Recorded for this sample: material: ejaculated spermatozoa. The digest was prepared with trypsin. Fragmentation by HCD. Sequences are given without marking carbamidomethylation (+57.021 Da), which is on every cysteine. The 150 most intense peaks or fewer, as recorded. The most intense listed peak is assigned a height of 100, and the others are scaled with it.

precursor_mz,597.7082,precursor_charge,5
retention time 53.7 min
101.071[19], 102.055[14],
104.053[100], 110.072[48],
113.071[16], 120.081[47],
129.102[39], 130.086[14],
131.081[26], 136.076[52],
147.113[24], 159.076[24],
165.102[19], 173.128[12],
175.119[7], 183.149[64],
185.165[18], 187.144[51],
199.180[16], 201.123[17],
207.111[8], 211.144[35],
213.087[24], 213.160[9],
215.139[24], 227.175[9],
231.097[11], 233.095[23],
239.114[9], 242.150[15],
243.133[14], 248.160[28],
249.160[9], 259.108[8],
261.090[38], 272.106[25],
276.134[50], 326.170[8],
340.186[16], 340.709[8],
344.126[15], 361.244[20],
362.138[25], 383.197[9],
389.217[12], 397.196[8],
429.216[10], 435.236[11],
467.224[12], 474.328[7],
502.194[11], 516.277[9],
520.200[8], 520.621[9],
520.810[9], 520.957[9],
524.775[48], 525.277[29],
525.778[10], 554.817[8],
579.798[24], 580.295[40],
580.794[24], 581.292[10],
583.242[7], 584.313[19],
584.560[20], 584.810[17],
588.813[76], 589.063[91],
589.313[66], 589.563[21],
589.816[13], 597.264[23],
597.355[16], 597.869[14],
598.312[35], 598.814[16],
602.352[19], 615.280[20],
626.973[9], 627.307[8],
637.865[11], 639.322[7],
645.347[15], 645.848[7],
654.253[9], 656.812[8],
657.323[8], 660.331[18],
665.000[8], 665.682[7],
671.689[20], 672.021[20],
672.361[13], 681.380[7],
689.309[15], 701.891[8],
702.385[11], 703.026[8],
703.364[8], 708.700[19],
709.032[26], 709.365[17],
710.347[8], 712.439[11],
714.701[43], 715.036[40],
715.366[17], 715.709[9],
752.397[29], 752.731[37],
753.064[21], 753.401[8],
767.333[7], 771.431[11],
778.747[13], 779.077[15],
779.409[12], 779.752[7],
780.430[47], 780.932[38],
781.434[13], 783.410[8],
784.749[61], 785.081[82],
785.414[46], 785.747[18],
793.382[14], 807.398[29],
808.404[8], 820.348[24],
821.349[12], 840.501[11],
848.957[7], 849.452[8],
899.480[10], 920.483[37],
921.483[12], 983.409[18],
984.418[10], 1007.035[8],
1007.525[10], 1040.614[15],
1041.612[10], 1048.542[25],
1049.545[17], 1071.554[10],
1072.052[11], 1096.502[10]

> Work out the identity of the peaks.
| m/z | ion |
|---|---|
| 147.113 | y1 |
| 248.160 | y2 |
| 361.244 | y3 |
| 474.328 | y4 |
| 712.439 | y6 |
| 840.501 | y7 |
| 1040.614 | y9 |
| 520.810 | y9 2+ |
| 637.865 | y11 2+ |
| 681.380 | y12 2+ |
| 780.430 | y14 2+ |
| 520.621 | y14 3+ |
| 848.957 | y15 2+ |
| 899.480 | y16 2+ |
| 1007.035 | y18 2+ |
| 671.689 | y18 3+ |
| 1071.554 | y19 2+ |
| 714.701 | y19 3+ |
| 752.397 | y20 3+ |
| 784.749 | y21 3+ |
| 159.076 | b2 |
| 520.200 | b5 |
| 129.102 | y1-H2O |
| 130.086 | y1-NH3 |
| 771.431 | y14-H2O 2+ |
| 272.106 | b3-H2O |
| 502.194 | b5-H2O |
| 615.280 | b6-H2O |
| 131.081 | a2 |
| 340.186 | int. PLE |
| 344.126 | int. TME-H2O |
| 362.138 | int. TME |
| 435.236 | int. PHSL |
| 101.071 | immonium Q |
| 102.055 | immonium E |
| 104.053 | immonium M |
| 110.072 | immonium H |
| 520.957 | y14 3+ iso1 |
| 672.021 | y18 3+ iso1 |
| 672.361 | y18 3+ iso2 |
| 715.036 | y19 3+ iso1 |
| 715.366 | y19 3+ iso2 |
| 752.731 | y20 3+ iso1 |
| 753.064 | y20 3+ iso2 |
| 753.401 | y20 3+ iso3 |
| 780.932 | y14 2+ iso1 |
| 781.434 | y14 2+ iso2 |
| 785.081 | y21 3+ iso1 |
| 785.414 | y21 3+ iso2 |
| 785.747 | y21 3+ iso3 |
| 849.452 | y15 2+ iso1 |
| 1041.612 | y9 iso1 |
| 1072.052 | y19 2+ iso1 |

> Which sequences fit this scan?
1) GTMETLPLESQTHPTSPHSLQTHILTK | confident, 99%
Probable second peptide in the scan: FQLFGSPSGQK [z=2] - b2 276.134, b3 389.217, y5 516.277, y7 660.331, y8 807.398, y9 920.483, y10 1048.542